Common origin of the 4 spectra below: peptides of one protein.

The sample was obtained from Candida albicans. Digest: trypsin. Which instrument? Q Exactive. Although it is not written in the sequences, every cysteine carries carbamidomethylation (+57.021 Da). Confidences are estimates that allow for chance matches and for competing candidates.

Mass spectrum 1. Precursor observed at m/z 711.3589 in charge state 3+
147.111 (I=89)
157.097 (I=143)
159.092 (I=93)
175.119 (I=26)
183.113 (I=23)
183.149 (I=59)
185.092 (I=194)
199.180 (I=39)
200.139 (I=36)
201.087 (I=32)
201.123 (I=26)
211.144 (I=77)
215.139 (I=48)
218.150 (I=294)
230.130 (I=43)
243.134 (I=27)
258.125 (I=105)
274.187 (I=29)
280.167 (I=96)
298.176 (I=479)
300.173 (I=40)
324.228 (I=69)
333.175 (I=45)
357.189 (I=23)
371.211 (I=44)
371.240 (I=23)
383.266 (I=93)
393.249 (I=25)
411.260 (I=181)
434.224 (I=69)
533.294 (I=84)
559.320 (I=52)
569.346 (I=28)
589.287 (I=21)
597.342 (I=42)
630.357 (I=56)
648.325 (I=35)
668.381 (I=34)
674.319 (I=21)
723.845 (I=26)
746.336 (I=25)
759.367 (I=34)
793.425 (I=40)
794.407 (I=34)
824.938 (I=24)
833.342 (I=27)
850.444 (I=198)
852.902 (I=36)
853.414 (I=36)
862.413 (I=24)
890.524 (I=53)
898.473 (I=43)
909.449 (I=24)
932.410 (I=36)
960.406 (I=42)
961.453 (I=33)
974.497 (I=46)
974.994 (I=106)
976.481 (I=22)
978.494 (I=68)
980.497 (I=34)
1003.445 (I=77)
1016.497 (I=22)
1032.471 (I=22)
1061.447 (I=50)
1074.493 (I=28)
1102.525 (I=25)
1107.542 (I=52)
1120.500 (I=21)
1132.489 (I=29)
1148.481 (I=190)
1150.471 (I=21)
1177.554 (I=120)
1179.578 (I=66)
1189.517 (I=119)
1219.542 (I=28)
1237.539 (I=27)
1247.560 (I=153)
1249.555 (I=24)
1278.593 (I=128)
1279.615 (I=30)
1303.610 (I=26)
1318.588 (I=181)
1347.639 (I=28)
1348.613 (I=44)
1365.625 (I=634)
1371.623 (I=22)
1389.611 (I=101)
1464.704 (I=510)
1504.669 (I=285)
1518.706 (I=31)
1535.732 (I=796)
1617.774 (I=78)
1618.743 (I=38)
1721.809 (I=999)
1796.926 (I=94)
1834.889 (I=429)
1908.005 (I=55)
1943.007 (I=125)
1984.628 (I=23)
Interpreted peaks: y1 +K (147.111) | y2 +A (218.150) | y3 +D (333.175) | y4 +T (434.224) | y5 +V (533.294) | y6 +D (648.325) | y11 (1177.554) | y11²⁺ (589.287) | y12 +T (1278.593) | y13 +S (1365.625) | y14 +V (1464.704) | y15 +A (1535.732) | y16 +W (1721.809) | y17 +L (1834.889) | y18²⁺ +L (974.497) | b2 +SP (185.092) | b3 +L (298.176) | b4 +L (411.260) | b5 +W (597.342) | b6 +A (668.381) | y2-H2O (200.139) | y2-NH3 (201.123) | y10-H2O (1102.525) | y13-H2O (1347.639) | y13-NH3 (1348.613) | y13-H2O²⁺ (674.319) | y14-H2O²⁺ (723.845) | y15-NH3 (1518.706) | y15-H2O²⁺ (759.367) | y16-NH3²⁺ (852.902) | y17-NH3²⁺ (909.449) | b3-H2O (280.167) | b4-H2O (393.249) | a2 (157.097) | a4 (383.266) | a5 (569.346) | internal PL-CO (183.149) | internal PL (211.144) | internal WA-CO (230.130) | internal WA (258.125) | internal LW (300.173) | internal PLL (324.228) | internal LWA (371.211) | imm W (159.092)
Potential peptides:
#1 SPLLWAVSTGSNRDDVTDAK, 99%
Probably mixed in: ELAEQGYAGVEVR/2 at m/z 710.86, with y1 (175.119) | b2 (243.134) | y2 (274.187) | y5 (559.320) | y6 (630.357) | y7 (793.425) | y8 (850.444) | y10 (1107.542)

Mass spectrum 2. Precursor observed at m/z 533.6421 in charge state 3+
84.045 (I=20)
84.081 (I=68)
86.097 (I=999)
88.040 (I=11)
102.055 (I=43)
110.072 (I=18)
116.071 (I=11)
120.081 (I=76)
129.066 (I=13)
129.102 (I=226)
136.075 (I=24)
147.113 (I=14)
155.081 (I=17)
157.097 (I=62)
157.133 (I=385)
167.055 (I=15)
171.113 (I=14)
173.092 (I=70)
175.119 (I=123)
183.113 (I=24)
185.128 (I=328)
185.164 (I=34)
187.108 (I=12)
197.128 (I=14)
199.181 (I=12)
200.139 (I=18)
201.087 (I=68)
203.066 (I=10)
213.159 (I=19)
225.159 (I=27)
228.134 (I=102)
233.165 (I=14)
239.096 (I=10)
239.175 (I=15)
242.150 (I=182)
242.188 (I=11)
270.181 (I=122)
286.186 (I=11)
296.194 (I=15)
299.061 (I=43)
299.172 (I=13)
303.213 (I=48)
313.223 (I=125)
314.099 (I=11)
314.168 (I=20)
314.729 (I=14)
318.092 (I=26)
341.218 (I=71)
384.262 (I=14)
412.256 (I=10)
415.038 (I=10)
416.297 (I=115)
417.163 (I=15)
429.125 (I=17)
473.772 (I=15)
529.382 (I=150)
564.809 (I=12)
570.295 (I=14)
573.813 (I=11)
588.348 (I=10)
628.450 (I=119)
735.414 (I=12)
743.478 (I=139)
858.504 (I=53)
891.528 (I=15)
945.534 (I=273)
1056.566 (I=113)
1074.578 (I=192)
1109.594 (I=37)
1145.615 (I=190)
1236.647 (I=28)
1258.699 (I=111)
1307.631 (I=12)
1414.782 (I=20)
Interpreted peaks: y1 +R (175.119) | y2 +K (303.213) | y3 +L (416.297) | y4 +I (529.382) | y5 +V (628.450) | y5²⁺ (314.729) | y6 +D (743.478) | y7 +D (858.504) | y8 +S (945.534) | y9 +E (1074.578) | y10 +A (1145.615) | y11 +L (1258.699) | y13 +GV (1414.782) | b2 +LA (185.128) | b3 +G (242.150) | b4 +V (341.218) | y2-NH3 (286.186) | y3-NH3²⁺ (200.139) | y9-H2O (1056.566) | a2 (157.133) | a4 (313.223) | internal AG (129.066) | internal GV-CO (129.102) | internal GV (157.097) | internal AE-CO (173.092) | internal VL-CO (185.164) | internal AE (201.087) | internal SD (203.066) | internal VL (213.159) | internal AGV (228.134) | internal LK (242.188) | internal GVL (270.181) | internal LAE (314.168) | internal SDD (318.092) | internal SDDV (417.163) | imm E-H2O (84.045) | imm K-NH3 (84.081) | imm L/I (86.097) | imm D (88.040) | imm E (102.055)
Potential peptides:
#1 LAGVLAESDDVILKR, 99%

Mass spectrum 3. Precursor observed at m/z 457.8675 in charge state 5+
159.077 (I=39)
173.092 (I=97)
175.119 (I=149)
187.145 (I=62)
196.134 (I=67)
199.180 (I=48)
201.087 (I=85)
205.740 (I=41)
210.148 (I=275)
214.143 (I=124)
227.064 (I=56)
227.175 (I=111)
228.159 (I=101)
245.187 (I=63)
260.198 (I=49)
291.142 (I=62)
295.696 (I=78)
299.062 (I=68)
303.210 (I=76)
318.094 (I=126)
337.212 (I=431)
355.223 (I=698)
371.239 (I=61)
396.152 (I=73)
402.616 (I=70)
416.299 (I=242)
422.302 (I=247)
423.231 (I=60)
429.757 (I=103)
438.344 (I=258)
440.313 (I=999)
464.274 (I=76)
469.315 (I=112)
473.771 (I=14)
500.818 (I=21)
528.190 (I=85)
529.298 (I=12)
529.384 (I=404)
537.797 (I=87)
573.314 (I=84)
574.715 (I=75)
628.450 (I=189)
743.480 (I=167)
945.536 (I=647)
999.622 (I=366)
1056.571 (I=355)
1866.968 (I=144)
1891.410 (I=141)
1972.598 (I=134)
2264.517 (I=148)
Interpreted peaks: y1 +R (175.119) | y2 +K (303.210) | y3 +L (416.299) | y4 +I (529.384) | y5 +V (628.450) | y6 +D (743.480) | y7²⁺ +D (429.757) | y8 +S (945.536) | y9²⁺ +E (537.797) | y10²⁺ +A (573.314) | b3²⁺ +TKD (173.092) | y8-H2O²⁺ (464.274) | y9-H2O (1056.571) | internal SDD (318.094)
Potential peptides:
#1 TKDTLKLAGVLAESDDVILKR, 99%

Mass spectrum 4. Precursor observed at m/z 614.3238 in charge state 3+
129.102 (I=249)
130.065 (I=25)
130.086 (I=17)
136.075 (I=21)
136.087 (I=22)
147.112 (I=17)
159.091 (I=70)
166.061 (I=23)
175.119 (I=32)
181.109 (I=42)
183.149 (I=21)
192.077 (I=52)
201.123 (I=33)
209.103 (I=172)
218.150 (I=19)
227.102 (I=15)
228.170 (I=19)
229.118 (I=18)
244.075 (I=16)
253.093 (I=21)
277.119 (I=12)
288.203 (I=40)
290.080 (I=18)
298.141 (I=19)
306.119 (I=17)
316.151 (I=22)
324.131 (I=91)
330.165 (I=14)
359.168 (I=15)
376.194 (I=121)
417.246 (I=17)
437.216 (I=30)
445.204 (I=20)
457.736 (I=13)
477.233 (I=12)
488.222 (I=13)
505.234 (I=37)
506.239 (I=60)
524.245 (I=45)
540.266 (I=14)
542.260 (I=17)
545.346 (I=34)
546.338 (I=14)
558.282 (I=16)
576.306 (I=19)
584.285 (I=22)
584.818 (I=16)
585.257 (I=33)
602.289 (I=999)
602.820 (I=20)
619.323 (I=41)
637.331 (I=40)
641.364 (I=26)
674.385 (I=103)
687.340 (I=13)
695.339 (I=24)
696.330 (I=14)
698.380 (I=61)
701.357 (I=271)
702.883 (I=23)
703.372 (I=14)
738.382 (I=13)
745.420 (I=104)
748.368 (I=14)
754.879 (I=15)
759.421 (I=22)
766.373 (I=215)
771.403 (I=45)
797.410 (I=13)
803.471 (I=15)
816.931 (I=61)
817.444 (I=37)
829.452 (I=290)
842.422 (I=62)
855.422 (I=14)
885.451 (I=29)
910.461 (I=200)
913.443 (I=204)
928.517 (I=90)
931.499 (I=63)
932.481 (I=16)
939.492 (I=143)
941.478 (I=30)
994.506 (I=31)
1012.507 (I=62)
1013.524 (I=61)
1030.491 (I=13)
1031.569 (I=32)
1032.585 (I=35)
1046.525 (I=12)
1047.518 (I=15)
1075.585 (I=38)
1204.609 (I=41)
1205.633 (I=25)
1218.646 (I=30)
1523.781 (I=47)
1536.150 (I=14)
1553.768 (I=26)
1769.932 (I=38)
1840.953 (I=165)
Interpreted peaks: y1 +R (175.119) | y4 +GSG (376.194) | y5 +E (505.234) | y6 +P (602.289) | y7 +V (701.357) | y8 +K (829.452) | y9 +V (928.517) | y10 +F (1075.585) | y11²⁺ +E (602.820) | y13²⁺ +SI (702.883) | y14²⁺ +L (759.421) | y15²⁺ +D (816.931) | y16 +H (1769.932) | b2 +AH (209.103) | b3 +D (324.131) | b4 +L (437.216) | b5 +S (524.245) | b6 +I (637.331) | b7 +E (766.373) | b8 +F (913.443) | b9 +V (1012.507) | y4-NH3 (359.168) | y6-H2O (584.285) | y6-NH3 (585.257) | b3-H2O (306.119) | b5-H2O (506.239) | b6-H2O (619.323) | b7-H2O (748.368) | b9-H2O (994.506) | a2 (181.109) | a7 (738.382) | a8 (885.451) | prec (1840.953) | internal LS (201.123) | internal PE (227.102) | internal VK (228.170) | internal DL (229.118) | internal HD (253.093) | internal EF (277.119) | internal DLS-H2O (298.141) | internal DLS (316.151) | internal SIE (330.165) | internal SIEF (477.233)
Potential peptides:
#1 AHDLSIEFVKVPEGSGR, 99%

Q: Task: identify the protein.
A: Ca3427-like PBP 2 domain-containing protein (CAALFM_CR08050CA, Q59X88).

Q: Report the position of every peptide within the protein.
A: AHDLSIEFVKVPEGSGR (28-44), SPLLWAVSTGSNRDDVTDAK (84-103), TKDTLKLAGVLAESDDVILKR (269-289), LAGVLAESDDVILKR (275-289).

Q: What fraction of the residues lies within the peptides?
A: The protein has 299 residues and they cover 58 of them (19%).